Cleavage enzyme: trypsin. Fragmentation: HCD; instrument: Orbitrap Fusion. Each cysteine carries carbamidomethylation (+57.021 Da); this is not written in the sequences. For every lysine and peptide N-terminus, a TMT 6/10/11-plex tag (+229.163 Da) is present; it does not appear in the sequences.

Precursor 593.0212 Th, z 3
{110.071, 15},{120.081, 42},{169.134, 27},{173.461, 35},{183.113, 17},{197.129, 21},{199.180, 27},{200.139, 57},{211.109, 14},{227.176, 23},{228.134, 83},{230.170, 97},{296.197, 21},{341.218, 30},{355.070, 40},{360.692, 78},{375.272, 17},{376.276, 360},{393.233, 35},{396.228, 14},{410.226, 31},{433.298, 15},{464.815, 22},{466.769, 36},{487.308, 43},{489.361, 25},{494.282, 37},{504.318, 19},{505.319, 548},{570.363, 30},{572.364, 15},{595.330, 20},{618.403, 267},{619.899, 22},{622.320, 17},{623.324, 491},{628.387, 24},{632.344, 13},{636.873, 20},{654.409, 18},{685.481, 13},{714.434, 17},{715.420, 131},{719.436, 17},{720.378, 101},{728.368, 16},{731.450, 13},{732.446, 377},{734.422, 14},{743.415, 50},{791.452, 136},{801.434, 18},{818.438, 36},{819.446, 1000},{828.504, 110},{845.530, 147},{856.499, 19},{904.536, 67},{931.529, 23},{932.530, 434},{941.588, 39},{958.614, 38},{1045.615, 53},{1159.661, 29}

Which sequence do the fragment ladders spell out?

The precursor m/z of 593.0212 at charge 3+ translates to a neutral mass of 1776.042 Da.

The y ladder begins at 19.018 (water plus a proton) and is read from the C-terminus:
y1 376.276: +357.258 = K(+229.16)
y2 505.319: +129.043 = E
y3 618.403: +113.084 = L/I
y4 732.446: +114.043 = N
y5 845.530: +113.084 = L/I
y6 958.614: +113.084 = L/I
From: last y ion; to: whole peptide (MH+); difference: 818.44 = unidentified residues

b series (read from the N-terminus; start 1.007, a proton):
b1 393.233: +392.226 = Y with the terminal +229.16
b2 494.282: +101.049 = T
b3 623.324: +129.042 = E
b4 720.378: +97.054 = P
b5 819.446: +99.068 = V
b6 932.530: +113.084 = L/I
b7 1045.615: +113.085 = L/I
b8 1159.661: +114.046 = N
Delta mass, final b ion to full peptide (MH+ minus water): 599.38 = unidentified residues

So the match is YTEPVILNLEK, and its mass works out to 1776.044 Da. These steps cannot tell L from I.

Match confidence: almost certain, 99%
Matched peaks: [(169.134, "internal PV-CO"), (197.129, "internal PV"), (199.180, "internal IL-CO"), (200.139, "internal LN-CO"), (227.176, "internal IL"), (228.134, "internal LN"), (230.170, "intact tag"), (341.218, "internal ILN"), (376.276, "y1"), (393.233, "b1"), (487.308, "y2-H2O"), (494.282, "b2"), (505.319, "y2"), (595.330, "a3"), (618.403, "y3"), (623.324, "b3"), (714.434, "y4-H2O"), (715.420, "y4-NH3"), (720.378, "b4"), (732.446, "y4"), (791.452, "a5"), (801.434, "b5-H2O"), (819.446, "b5"), (828.504, "y5-NH3"), (845.530, "y5"), (904.536, "a6"), (932.530, "b6"), (941.588, "y6-NH3"), (958.614, "y6"), (1045.615, "b7"), (1159.661, "b8")]